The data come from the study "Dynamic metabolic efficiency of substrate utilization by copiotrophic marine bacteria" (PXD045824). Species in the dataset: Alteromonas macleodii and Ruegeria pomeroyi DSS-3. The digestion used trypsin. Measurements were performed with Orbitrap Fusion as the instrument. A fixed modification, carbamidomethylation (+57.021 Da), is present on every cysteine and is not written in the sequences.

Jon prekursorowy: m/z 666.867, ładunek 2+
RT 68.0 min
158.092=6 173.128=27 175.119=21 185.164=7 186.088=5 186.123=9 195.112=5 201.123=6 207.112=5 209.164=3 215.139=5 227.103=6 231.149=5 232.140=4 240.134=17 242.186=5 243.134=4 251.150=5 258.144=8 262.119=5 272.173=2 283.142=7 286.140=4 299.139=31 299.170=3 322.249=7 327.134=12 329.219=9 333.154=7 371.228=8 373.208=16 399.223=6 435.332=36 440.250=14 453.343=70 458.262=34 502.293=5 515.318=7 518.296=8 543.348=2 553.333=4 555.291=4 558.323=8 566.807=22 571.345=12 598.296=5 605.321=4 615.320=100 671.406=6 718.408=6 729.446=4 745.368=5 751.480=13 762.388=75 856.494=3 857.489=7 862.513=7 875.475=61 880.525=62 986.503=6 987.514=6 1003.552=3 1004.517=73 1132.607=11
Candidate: SLKEIFPGQTGR
Reliability: confident, 99%
Runners-up: -
Chemical formula: C59H97N17O18
From protein: Uncharacterized protein (SPO1221, Q5LU37)
Position in protein: 109-120
Protein's organism: Ruegeria pomeroyi
Residues the ladder does not order: S1-L2, P7-T10
Ions assigned: 615.320 [y6], 762.388 [y7], 1004.517 [y9], 875.475 [y8], 458.262 [b4], 173.128 [a2], 566.807 [y10 2+], 175.119 [y1], 240.134 [internal-KE-H2O], 440.250 [b4-H2O], 571.345 [b5], 1132.607 [y10], 329.219 [b3], 258.144 [internal-KE], 371.228 [internal-LKE], 518.296 [internal-KEIF], 283.142 [internal-PGQ], 987.514 [y9-H2O 13C], 718.408 [b6], 201.123 [b2], 986.503 [y9-H2O], 158.092 [y1-NH3], 242.186 [internal-LK], 186.088 [internal-GQ], 215.139 [internal-EI-CO], 598.296 [y6-NH3], 745.368 [y7-NH3], 553.333 [b5-H2O], 232.140 [y2], 243.134 [internal-EI], 543.348 [a5]
Probably mixed in: YYFNAIGKPEK, 2+, precursor 665.35. Ions: 327.134 [b2], 373.208 [y3], 558.323 [y5], 671.406 [y6], 856.494 [y8], 1003.552 [y9]